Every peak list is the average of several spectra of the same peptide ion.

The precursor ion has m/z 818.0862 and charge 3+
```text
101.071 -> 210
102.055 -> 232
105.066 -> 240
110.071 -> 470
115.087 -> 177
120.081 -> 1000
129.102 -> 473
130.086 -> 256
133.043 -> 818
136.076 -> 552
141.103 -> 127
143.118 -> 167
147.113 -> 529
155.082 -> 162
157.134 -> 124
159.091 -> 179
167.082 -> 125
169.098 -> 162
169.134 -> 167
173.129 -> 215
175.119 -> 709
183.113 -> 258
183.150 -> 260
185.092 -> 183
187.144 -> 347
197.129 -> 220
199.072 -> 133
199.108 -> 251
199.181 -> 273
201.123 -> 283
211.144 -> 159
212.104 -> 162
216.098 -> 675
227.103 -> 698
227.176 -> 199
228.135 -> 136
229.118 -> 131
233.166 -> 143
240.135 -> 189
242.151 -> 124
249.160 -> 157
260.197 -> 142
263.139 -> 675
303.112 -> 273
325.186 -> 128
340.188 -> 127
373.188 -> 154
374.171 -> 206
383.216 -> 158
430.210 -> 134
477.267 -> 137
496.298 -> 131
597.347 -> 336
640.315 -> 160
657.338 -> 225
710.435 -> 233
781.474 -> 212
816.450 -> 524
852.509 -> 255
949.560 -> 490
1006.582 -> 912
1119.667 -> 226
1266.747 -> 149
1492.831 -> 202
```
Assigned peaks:
175.119 → y1 +R
383.216 → y3 +AH
496.298 → y4 +L
597.347 → y5 +T
710.435 → y6 +I
781.474 → y7 +A
852.509 → y8 +A
949.560 → y9 +P
1006.582 → y10 +G
1119.667 → y11 +I
1266.747 → y12 +F
1492.831 → y14 +PE
303.112 → b3 +AAC[Carbamidomethyl]
115.087 → a2
240.135 → int PAA
373.188 → int PQF
374.171 → int PEF
430.210 → int PQFG
101.071 → imm. Q
102.055 → imm. E
110.071 → imm. H
120.081 → imm. F
133.043 → imm. C(cam)
Potential peptides:
* AAC[Carbamidomethyl]PQFGLN[Deamidated]PEFIGPAAITLAHR 99%
Intensity explained: 43%
Order not shown by the fragments: A1-C3, P4-N9, P10-E11, A21-H22

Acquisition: The sample is from Escherichia coli. Peptide fragmentation: HCD.